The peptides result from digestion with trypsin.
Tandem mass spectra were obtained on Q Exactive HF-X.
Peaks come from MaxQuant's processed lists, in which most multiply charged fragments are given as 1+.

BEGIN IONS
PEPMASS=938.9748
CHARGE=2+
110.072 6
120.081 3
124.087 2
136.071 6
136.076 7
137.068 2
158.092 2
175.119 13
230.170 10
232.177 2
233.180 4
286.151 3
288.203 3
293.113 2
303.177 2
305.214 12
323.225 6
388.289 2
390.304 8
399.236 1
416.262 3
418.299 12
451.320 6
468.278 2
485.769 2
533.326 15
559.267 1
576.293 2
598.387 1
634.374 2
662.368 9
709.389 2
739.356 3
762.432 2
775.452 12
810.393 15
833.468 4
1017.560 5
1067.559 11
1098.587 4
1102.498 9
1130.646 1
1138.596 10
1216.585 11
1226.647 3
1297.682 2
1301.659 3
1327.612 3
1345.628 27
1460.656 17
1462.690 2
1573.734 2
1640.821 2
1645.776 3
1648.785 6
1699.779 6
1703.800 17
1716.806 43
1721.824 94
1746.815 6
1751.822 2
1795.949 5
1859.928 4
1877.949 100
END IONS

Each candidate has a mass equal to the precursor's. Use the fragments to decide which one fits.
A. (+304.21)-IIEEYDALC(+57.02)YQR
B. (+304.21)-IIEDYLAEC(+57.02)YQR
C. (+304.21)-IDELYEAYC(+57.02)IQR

The answer is C, (+304.21)-IDELYEAYC(+57.02)IQR. Matched fragment ions of the b and y series: 7 for A, 5 for B and 14 for C.

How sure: very high
Fragment annotation: 175.119 (y1), 303.177 (y2), 416.262 (y3), 576.293 (y4), 739.356 (y5), 810.393 (y6), 1102.498 (y8), 418.299 (b1), 533.326 (b2), 662.368 (b3), 775.452 (b4), 1067.559 (b6), 1138.596 (b7), 1301.659 (b8), 158.092 (y1-NH3), 286.151 (y2-NH3), 399.236 (y3-NH3), 559.267 (y4-NH3), 390.304 (a1), 634.374 (a3), 136.076 (imm(Y)), 305.214 (whole tag)